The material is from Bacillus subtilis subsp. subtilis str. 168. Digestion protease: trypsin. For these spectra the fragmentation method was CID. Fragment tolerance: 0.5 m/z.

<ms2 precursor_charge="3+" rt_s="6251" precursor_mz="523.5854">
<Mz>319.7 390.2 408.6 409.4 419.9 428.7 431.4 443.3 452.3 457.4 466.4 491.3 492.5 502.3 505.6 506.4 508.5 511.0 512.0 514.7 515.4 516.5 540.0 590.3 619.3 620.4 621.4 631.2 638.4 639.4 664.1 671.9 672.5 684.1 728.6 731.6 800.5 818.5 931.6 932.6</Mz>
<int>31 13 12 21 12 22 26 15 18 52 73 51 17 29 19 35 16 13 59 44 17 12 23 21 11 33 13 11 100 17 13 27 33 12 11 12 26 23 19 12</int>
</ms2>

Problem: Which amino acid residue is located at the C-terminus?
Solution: Residue: lysine (K).

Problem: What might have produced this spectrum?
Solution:
#1 SHFLMDSLFTENK	99%

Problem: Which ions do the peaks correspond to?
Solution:
638.4 → y5
466.4 → b8^2+
457.4 → b8-H2O^2+ or a4
491.3 → y4
319.7 → y5^2+
540.0 → b9^2+
818.5 → b7
590.3 → b10^2+ or y10-H2O^2+
931.6 → b8
639.4 → y5 isotope
390.2 → y3
419.9 → y7^2+
932.6 → b8 isotope
731.6 → b6

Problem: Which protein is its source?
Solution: 4-deoxy-L-threo-5-hexosulose-uronate ketol-isomerase (kduI, P50843), residues 22 to 34.

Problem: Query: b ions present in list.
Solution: b6, b7, b8 and b9.

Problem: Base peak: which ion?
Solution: The ion observed at m/z 638.4 is y5. It represents the last 5 residues (FTENK), charge 1+.

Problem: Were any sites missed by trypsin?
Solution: None.